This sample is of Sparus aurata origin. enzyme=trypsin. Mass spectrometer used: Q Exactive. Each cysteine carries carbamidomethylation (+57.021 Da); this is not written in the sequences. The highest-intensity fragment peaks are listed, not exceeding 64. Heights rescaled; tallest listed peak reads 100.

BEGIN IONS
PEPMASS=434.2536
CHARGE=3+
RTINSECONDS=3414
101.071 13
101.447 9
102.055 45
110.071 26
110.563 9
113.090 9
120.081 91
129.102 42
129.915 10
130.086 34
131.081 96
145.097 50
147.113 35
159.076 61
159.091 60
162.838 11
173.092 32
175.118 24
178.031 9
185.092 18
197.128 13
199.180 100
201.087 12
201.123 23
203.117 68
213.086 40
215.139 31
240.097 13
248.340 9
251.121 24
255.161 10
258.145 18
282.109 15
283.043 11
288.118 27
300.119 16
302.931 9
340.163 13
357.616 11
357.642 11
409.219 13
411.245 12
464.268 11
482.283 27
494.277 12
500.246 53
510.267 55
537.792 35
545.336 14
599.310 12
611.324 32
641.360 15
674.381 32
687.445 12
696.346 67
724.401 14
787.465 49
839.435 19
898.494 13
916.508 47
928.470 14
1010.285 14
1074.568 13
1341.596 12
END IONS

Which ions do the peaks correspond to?
147.113 (y1) | 545.336 (y4) | 674.381 (y5) | 787.465 (y6) | 916.508 (y7) | 494.277 (y8^2) | 1074.568 (y9) | 537.792 (y9^2) | 129.102 (y1-H2O) | 130.086 (y1-NH3) | 258.145 (y2-H2O) | 898.494 (y7-H2O) | 199.180 (a2) | 288.118 (internal SAE) | 102.055 (immonium E)

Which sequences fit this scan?
LISAEIERIEK
Confidence in the match: confident, 99%
Close rivals: n/a

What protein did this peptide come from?
KH domain-containing, RNA-binding, signal transduction-associated protein 1 (KHDRBS1, A0A671XDZ3), residues 52 to 62.